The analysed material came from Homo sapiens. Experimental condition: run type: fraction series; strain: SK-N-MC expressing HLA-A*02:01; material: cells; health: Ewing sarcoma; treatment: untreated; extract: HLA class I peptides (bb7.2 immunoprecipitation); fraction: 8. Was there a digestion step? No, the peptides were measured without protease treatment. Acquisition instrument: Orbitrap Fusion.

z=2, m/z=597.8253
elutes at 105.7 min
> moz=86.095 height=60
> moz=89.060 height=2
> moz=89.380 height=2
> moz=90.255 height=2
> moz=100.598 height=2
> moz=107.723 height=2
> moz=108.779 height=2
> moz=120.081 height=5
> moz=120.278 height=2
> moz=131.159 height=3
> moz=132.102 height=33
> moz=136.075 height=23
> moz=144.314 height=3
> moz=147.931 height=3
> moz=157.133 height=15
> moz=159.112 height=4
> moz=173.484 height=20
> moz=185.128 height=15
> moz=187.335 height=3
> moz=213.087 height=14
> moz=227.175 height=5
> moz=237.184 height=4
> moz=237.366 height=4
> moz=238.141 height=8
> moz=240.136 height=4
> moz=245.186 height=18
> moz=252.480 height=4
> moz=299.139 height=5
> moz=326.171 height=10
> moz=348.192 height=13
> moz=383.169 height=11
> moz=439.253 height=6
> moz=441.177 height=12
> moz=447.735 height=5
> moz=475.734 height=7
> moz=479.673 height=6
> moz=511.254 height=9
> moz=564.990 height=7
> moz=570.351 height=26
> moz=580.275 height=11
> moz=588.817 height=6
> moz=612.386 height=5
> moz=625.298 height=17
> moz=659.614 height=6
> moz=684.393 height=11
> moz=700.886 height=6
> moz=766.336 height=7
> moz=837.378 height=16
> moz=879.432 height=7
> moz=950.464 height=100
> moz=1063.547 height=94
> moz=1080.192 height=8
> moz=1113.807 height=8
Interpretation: ALYYNPDLLL
Match confidence: confident, 99%
Modified residues: none
Mass error: +2.4 ppm
Matched intensity: 74%
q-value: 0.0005
Labelled peaks: 86.095 -> imm. L/I, 132.102 -> y1, 136.075 -> imm. Y, 157.133 -> a2, 185.128 -> b2, 213.087 -> internal PD, 227.175 -> y2-H2O, 245.186 -> y2, 326.171 -> internal PDL, 348.192 -> b3, 439.253 -> internal PDLL, 441.177 -> internal YYN, 511.254 -> b4, 570.351 -> y5, 588.817 -> precursor-H2O 2+, 625.298 -> b5, 684.393 -> y6, 837.378 -> b7, 950.464 -> b8, 1063.547 -> b9